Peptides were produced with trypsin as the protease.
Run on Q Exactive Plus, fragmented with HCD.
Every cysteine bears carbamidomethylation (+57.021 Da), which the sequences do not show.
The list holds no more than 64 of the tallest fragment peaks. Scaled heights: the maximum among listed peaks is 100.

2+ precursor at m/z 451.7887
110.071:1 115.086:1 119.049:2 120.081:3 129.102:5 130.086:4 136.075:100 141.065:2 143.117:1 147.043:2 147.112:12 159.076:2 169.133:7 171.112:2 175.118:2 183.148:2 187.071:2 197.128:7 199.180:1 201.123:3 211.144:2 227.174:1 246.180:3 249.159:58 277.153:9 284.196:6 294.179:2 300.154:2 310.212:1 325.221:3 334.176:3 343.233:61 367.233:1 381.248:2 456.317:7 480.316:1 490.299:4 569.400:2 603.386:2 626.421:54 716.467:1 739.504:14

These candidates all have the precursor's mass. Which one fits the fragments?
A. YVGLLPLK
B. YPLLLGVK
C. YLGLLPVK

C, YLGLLPVK. b and y ions with a match: 2 for A, 3 for B and 9 for C.

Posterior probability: 99%
Fragment assignments: Imm-Y at 136.08, y(3) at 343.23, a(2) at 249.16, y(6) at 626.42, y(7) at 739.50, y(1) at 147.11, b(2) at 277.15, PV-CO internal at 169.13, y(4) at 456.32, PV internal at 197.13, LGL internal at 284.20, y(1)-H2O at 129.10, y(1)-NH3 at 130.09, y(3)-H2O at 325.22, b(3) at 334.18, y(2) at 246.18, GLLP internal at 381.25, LG internal at 171.11, LP internal at 211.14, y(5) at 569.40, LP-CO internal at 183.15, LL-CO internal at 199.18, LPV internal at 310.21, LG-CO internal at 143.12, LL internal at 227.17